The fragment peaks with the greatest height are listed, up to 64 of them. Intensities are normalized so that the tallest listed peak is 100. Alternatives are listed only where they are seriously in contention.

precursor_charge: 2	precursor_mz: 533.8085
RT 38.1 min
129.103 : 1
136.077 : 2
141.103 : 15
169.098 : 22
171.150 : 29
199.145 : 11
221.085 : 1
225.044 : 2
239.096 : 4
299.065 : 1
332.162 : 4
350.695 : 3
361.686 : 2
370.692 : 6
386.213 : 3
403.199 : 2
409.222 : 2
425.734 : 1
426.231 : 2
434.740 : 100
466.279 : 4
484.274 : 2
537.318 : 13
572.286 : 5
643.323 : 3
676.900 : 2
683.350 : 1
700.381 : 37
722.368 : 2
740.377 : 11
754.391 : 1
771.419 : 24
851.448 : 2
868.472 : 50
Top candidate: VVPAYAYRK
Posterior probability: 0.99
Other contenders: -
Chemical formula: C51H79N13O12; Monoisotopic mass: 1065.5971 Da; Mass error: +5.0 ppm; From protein: Sialidase-2 (NEU2, Q9Y3R4)
Fragment assignments: y1-H2O 129.103 | imm Y 136.077 | internal-PA-CO 141.103 | internal-PA 169.098 | a2 171.150 | b2 199.145 | internal-PAY 332.162 | y5^2 350.695 | y6^2 386.213 | internal-PAYA 403.199 | y7-NH3^2 426.231 | y7^2 434.740 | y3 466.279 | y8^2 484.274 | y4 537.318 | y5-NH3 683.350 | y5 700.381 | internal-PAYAYR 722.368 | y6-NH3 754.391 | y6 771.419 | y7-NH3 851.448 | y7 868.472

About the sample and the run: organism=Homo sapiens. Dissociation method: HCD.